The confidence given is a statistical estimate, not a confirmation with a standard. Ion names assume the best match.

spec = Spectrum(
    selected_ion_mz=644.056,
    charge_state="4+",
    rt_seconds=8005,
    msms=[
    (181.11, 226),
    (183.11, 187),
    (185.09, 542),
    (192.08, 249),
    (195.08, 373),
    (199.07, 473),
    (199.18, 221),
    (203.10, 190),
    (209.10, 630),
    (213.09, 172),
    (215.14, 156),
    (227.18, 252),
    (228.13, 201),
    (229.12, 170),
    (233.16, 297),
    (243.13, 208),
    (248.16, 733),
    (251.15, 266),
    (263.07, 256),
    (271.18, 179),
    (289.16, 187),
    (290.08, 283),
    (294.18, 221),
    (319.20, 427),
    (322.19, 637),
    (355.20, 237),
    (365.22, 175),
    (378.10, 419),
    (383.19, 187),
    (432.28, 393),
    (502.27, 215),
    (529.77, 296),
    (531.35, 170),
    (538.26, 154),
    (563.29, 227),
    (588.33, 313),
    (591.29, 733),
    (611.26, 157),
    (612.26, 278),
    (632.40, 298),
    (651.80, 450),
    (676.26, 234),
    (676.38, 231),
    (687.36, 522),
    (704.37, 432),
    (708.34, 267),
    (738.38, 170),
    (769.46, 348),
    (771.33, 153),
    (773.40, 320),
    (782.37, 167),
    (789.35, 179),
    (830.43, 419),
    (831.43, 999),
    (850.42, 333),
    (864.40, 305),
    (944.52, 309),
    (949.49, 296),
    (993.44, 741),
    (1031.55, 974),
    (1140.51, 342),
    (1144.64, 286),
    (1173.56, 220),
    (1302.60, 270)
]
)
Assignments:
a2	203.10
b2-H2O	213.09
y2	248.16
y3	319.20
int(LAH)	322.19
b4-H2O	383.19
y4	432.28
y9^2	529.77
y5	531.35
b6-H2O	591.29
y6	632.40
y11^2	651.80
b7-H2O	704.37
y12^2	708.34
y7	769.46
b8-H2O	864.40
b9-H2O	993.44
b10-H2O	1140.51
y10	1173.56
y11	1302.60
Candidates: {"ETGLAHLC[Carbamidomethyl]EFIEDC[Carbamidomethyl]EHTVLATK": "90%"}
PTMs: carbamidomethylation on C8 and carbamidomethylation on C14
Elemental formula: C110H173N29O38S2
Backbone bonds with an ion: 10 of 21
Species: Dicentrarchus labrax
Measured neutral mass: 2572.195 Da
Residues whose order the peaks leave open: E1-F10, C14-E15, T21-K22
Probable co-eluting peptide: M[Oxidation]DDLAGGLISLSELHAFK [z=3] - b2 263.07, y2 294.18, y3 365.22, b3 378.10, y4 502.27, b7 676.26, b8 789.35, y7 831.43, y8 944.52, y9 1031.55, y10 1144.64

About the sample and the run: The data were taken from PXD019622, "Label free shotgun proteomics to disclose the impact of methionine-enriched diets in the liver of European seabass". Sampled organism(s): Dicentrarchus labrax. Recorded for this sample: material: liver; time: 85 days of feeding. Digestion enzyme: trypsin. Instrument used: Q Exactive.